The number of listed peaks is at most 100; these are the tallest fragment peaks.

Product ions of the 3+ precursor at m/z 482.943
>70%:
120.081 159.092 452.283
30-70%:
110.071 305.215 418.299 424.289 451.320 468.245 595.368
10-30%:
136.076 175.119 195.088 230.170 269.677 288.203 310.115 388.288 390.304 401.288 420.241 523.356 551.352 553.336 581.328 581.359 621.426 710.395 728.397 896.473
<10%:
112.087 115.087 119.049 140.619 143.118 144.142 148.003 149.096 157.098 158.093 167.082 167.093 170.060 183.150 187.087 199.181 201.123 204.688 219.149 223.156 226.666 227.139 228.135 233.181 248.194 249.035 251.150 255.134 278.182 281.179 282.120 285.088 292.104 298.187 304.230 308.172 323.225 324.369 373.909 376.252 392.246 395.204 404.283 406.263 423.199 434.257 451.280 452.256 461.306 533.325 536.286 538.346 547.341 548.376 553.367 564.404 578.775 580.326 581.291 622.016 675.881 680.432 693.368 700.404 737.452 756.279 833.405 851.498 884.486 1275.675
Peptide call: (+304.21)-FVWN(+0.98)GHLLR
Estimated confidence: 99%
PTMs: a TMTpro tag on the N-terminus and deamidation on N4
Theoretical neutral mass: 1445.8104 Da
Share of listed intensity explained: 58%
Bond coverage: 8 of 8
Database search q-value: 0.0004
From protein: Phosphatidylinositol-3-phosphatase SAC1 (SACM1L, Q9NTJ5)
Species: Homo sapiens
Marked peaks:
  159.092 imm. W
  120.081 imm. F
  452.283 b1
  110.071 imm. H
  305.215 tag ion
  595.368 y5
  424.289 a1
  175.119 y1
  551.352 b2
  710.395 y6
  401.288 y3
  523.356 a2
  310.115 int. N(+0.98)GH
  195.088 int. GH
  269.677 y4^2
  288.203 y2
  896.473 y7
  112.087 imm. R-17
  693.368 y6-17
  423.199 int. N(+0.98)GHL
  158.093 y1-17
  223.156 int. HL-28
  538.346 y4
  308.172 int. GHL
  251.150 int. HL
  167.093 int. GH-28
  298.187 y5^2

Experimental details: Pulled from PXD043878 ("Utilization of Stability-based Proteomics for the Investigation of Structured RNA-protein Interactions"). The analysed material came from Homo sapiens. Sample details: strain: LNCaP; material: nuclear lysate. Proteolysis was carried out with trypsin. Instrument = Orbitrap Exploris 480; fragmentation = HCD.